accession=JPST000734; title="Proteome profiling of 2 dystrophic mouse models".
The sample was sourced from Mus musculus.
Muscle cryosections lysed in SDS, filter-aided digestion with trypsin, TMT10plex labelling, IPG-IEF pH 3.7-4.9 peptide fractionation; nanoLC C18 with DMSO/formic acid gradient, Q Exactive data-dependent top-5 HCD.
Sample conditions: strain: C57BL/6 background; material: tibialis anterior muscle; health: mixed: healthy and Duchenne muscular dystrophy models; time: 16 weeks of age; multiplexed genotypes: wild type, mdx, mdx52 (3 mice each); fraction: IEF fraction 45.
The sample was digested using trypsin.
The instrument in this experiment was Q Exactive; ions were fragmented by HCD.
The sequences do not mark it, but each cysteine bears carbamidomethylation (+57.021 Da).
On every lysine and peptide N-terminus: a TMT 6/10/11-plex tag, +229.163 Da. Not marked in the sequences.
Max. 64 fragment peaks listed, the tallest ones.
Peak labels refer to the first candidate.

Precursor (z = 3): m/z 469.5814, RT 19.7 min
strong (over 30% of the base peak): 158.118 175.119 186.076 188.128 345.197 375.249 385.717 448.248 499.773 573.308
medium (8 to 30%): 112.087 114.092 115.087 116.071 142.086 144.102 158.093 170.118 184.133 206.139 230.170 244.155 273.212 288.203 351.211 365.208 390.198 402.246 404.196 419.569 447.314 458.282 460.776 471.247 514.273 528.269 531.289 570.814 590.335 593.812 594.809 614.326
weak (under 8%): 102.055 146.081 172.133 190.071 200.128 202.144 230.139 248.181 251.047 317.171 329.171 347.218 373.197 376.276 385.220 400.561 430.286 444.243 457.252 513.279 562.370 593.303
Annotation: y1+ 175.119 | y2+ 288.203 | y3+ 402.246 | y4+ 531.289 | b1+ 345.197 | b2+ 458.282 | b3+ 573.308 | b4++ 365.208 | y1-NH3+ 158.093 | y3-NH3+ 385.220 | y4-H2O+ 513.279 | y5-CH4SO+ 614.326 | a2+ 430.286 | precursor-CH4SO+++ 448.248 | E immonium 102.055 | R-NH3 immonium 112.087 | tag ion 230.170
Sequences that fit: {"DLDRM(ox)ENIR": "99%"}
Molecular formula: C54[13C]4H100N17[15N]O20S
Monoisotopic mass: 1405.7187 Da
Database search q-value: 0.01